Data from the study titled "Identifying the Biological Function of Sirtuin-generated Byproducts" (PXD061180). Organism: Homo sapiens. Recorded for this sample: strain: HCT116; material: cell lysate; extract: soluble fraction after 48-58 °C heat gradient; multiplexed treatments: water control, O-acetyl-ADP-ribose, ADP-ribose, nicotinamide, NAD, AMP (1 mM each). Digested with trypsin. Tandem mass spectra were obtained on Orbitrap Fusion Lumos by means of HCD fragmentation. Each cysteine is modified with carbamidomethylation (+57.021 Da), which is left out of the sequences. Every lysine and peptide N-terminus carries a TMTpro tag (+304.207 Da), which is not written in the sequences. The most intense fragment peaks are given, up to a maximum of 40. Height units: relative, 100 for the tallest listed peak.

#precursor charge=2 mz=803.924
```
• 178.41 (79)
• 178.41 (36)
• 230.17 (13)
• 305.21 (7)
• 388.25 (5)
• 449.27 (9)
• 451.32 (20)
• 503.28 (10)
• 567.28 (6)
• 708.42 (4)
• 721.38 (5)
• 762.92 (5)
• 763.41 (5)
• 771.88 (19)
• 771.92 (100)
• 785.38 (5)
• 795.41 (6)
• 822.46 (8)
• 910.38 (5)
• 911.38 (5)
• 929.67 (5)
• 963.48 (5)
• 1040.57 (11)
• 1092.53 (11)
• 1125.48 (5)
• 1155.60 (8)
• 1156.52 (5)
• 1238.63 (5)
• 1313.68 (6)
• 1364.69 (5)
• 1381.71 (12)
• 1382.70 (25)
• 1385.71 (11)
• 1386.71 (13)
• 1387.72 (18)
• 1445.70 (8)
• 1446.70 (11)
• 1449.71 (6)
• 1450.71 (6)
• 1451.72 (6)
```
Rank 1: M(ox)DAFNQEK (90%)
Calculated mass: 1605.8318 Da
Bond coverage: 5 of 7
Protein: Bridging integrator 3 (BIN3, Q9NQY0)
Taxon: Homo sapiens
Order taken from the database: A3-F4, Q6-E7
Annotated peaks: 451.32 y1 | 708.42 y3 | 822.46 y4 | 1040.57 y6 | 1155.60 y7 | 567.28 b2 | 785.38 b4 | 1156.52 b7 | 503.28 b2-CH4SO | 721.38 b4-CH4SO | 963.48 b6-CH4SO | 1092.53 b7-CH4SO | 771.92 parent-CH4SO++ | 795.41 parent-NH3++ | 305.21 cleaved tag